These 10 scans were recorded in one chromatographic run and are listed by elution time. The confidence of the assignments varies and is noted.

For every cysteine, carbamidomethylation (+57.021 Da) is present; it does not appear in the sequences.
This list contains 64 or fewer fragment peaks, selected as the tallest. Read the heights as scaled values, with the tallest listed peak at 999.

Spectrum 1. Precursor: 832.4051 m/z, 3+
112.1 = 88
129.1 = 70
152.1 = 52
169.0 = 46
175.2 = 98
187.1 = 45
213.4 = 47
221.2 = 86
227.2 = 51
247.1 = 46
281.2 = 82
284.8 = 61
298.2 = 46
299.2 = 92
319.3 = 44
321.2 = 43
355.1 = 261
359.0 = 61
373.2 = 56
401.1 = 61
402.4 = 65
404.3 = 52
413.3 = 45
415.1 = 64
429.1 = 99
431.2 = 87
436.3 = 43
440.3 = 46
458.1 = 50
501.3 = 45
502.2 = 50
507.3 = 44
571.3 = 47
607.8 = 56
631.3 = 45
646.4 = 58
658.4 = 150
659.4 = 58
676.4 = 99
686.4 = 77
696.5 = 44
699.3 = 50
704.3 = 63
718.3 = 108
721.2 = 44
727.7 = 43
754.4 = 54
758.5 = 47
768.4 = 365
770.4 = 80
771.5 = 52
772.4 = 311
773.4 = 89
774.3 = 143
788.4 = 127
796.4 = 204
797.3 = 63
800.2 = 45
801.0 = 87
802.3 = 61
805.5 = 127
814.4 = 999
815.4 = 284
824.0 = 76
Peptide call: no reliable match

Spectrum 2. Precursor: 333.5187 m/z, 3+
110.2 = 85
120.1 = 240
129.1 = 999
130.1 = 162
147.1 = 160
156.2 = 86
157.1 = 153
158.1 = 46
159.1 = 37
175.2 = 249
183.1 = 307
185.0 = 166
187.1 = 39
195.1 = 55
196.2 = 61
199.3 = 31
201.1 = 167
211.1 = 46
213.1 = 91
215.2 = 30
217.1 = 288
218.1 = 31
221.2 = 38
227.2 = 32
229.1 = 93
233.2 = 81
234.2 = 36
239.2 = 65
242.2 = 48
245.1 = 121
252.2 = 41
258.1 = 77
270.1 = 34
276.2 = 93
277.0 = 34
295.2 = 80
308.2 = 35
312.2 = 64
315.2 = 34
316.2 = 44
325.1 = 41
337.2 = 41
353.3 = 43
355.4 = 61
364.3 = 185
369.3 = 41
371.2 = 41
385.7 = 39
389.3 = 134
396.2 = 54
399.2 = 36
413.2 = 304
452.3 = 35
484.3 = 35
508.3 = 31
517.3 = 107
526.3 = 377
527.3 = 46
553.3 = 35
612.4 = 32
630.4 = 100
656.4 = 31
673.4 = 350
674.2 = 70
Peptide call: unidentified

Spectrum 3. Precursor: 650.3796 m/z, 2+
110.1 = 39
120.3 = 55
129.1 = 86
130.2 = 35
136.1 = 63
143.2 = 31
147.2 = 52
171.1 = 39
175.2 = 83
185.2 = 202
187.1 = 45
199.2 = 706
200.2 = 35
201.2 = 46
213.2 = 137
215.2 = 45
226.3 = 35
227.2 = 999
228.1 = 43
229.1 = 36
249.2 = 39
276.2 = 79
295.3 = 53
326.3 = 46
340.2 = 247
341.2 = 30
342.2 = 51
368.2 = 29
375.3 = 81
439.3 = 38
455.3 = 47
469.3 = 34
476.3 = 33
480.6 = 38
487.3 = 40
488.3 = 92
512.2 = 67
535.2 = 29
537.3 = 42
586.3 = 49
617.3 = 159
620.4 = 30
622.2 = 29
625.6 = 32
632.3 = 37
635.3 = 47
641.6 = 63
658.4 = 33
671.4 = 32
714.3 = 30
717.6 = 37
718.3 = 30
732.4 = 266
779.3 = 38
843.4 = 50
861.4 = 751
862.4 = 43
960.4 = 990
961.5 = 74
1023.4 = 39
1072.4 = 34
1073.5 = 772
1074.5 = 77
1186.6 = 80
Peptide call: unknown

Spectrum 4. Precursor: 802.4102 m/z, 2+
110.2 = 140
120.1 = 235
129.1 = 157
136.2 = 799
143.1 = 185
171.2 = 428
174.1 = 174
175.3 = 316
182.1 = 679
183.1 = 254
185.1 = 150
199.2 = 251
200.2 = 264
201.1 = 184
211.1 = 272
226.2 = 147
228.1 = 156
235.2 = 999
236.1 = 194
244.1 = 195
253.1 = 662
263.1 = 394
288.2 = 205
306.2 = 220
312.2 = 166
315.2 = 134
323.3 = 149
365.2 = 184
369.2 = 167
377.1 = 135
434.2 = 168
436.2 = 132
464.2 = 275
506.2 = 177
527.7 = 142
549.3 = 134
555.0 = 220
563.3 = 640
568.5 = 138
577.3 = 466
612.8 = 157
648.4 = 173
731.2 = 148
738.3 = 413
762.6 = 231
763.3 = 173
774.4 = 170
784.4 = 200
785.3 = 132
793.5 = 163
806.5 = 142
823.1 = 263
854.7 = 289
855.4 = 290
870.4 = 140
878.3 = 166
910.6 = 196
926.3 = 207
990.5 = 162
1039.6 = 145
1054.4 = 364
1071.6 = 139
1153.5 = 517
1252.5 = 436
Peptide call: unknown

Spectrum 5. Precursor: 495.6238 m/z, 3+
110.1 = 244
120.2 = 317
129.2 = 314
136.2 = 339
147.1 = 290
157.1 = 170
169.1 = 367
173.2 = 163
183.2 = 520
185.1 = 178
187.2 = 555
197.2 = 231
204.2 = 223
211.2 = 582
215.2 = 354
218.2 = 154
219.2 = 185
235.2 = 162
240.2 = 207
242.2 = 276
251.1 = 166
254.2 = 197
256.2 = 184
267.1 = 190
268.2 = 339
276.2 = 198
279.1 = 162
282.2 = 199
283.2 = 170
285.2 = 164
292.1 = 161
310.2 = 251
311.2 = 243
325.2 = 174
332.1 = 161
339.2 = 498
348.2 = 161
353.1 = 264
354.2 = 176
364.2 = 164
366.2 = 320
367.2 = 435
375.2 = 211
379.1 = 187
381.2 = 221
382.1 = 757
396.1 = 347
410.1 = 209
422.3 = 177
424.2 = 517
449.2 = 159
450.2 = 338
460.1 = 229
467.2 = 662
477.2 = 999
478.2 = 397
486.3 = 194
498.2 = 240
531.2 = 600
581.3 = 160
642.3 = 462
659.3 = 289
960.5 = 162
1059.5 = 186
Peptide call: unidentified

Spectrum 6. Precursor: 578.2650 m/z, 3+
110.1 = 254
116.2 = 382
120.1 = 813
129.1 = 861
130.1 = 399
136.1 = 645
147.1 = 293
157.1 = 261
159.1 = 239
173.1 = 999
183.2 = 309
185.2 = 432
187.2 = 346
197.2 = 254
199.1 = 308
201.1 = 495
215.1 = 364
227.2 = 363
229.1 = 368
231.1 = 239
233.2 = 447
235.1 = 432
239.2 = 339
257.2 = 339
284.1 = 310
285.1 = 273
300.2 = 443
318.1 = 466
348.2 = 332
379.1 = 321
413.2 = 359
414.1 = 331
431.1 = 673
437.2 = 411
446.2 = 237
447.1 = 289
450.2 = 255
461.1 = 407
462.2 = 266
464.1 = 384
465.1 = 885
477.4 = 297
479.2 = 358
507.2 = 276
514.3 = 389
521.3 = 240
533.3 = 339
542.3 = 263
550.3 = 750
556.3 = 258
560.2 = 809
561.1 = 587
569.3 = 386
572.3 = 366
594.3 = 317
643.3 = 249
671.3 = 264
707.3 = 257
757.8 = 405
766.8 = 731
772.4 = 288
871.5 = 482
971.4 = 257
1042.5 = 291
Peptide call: unidentified

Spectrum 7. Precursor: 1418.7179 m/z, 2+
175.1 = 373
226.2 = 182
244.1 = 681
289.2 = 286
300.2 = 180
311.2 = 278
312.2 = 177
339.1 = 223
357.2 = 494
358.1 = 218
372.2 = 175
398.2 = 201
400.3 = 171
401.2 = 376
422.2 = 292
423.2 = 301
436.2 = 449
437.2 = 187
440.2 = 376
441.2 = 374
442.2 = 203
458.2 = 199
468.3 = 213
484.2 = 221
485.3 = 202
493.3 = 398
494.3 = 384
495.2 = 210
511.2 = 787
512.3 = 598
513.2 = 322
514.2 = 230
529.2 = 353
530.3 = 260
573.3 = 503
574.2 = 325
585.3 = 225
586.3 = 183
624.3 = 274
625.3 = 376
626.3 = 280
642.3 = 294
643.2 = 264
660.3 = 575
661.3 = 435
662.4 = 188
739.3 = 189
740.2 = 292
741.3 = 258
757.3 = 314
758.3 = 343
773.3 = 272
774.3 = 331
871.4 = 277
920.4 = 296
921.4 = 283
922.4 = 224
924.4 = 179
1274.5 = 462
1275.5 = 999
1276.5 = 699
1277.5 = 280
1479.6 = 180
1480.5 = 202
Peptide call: none found

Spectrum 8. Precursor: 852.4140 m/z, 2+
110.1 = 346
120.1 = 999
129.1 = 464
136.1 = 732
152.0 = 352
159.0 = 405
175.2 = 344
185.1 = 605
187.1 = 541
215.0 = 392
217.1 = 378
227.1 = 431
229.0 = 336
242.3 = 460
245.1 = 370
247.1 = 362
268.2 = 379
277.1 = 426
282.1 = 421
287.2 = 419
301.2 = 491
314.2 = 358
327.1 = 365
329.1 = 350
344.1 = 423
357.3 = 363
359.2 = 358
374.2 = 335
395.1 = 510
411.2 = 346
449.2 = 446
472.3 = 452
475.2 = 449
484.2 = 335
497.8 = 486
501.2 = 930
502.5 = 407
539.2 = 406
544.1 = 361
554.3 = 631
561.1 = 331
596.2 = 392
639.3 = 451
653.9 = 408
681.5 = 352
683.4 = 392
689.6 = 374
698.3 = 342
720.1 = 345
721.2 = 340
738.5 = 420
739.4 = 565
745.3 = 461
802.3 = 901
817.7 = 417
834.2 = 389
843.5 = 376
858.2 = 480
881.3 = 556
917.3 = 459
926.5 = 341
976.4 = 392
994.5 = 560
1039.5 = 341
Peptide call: no confident match

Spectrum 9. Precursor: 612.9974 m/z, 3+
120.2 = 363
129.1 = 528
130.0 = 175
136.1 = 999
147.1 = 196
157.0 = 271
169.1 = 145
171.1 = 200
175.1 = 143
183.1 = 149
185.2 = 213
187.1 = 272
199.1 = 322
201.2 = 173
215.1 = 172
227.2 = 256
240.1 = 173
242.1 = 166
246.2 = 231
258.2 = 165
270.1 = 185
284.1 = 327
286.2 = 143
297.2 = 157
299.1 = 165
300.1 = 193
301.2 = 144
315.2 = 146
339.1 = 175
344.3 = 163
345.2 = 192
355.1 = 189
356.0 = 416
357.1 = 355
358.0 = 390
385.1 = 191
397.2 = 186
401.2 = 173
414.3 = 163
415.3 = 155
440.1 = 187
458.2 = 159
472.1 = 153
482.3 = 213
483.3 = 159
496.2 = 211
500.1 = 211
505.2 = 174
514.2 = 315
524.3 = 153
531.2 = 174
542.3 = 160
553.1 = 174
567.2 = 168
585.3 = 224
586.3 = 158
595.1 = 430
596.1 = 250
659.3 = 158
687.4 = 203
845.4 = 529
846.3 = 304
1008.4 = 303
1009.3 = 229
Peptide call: unassigned

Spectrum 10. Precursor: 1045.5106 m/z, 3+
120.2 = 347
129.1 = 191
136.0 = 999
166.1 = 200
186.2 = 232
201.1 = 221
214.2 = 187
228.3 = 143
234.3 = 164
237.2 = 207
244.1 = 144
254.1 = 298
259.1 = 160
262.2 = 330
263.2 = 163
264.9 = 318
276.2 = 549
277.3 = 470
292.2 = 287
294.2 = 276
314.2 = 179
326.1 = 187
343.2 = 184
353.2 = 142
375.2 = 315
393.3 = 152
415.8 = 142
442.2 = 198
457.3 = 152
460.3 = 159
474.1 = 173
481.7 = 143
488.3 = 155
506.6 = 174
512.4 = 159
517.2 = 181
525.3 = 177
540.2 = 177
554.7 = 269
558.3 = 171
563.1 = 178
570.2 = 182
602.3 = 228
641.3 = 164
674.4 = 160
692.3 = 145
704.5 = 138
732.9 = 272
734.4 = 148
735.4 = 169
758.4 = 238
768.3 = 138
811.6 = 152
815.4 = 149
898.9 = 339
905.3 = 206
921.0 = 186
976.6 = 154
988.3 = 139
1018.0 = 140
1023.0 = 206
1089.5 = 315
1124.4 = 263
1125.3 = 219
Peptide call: none found

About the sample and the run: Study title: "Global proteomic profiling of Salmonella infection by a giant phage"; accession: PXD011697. Biological source: Salmonella phage SPN3US. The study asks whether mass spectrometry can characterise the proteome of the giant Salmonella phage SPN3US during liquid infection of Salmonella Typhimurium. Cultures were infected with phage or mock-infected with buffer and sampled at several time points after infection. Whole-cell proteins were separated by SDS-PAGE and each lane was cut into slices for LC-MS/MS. Sample conditions: material: cells; medium: M9CA medium with glucose. Digestion protease: trypsin. Note that the instrument was Orbitrap Fusion Lumos. Fragments were measured at unit resolution, so match them within 0.5 m/z.